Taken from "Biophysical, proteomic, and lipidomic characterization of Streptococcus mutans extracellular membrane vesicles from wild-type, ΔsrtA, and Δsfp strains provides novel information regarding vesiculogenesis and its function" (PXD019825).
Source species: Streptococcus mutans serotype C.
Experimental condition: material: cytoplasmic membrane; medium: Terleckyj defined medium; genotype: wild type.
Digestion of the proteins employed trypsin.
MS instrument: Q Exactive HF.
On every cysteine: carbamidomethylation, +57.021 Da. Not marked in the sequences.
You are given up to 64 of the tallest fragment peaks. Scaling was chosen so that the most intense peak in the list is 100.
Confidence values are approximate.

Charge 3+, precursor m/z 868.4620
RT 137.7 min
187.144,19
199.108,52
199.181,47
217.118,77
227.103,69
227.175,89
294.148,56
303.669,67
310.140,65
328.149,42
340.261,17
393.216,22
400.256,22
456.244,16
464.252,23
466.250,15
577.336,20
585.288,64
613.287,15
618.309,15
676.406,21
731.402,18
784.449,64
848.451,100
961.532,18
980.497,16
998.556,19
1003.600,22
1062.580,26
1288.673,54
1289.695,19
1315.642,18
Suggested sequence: LLLFDEPTSALDPETIGDVLAVM(ox)K - 90%
Elemental formula: C117H191N25O39S
Theoretical neutral mass: 2602.3452 Da
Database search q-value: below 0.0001
From protein: Amino acid ABC transporter ATP-binding protein (IGS65_001115, A0AAX1K3Q1)
Measured neutral mass: 2602.364 Da
Fragment ions: int(PT) 199.11; a2 199.18; int(EP) 227.10; b2 227.18; y2 294.15; int(EPT-H2O) 310.14; int(EPT) 328.15; b3 340.26; y3 393.22; y4-CH4SO 400.26; y4 464.25; y5 577.34; int(PTSALD) 585.29; y6 676.41; b6 731.40; y8-CH4SO 784.45; y8 848.45; y9 961.53; y10 1062.58; y12 1288.67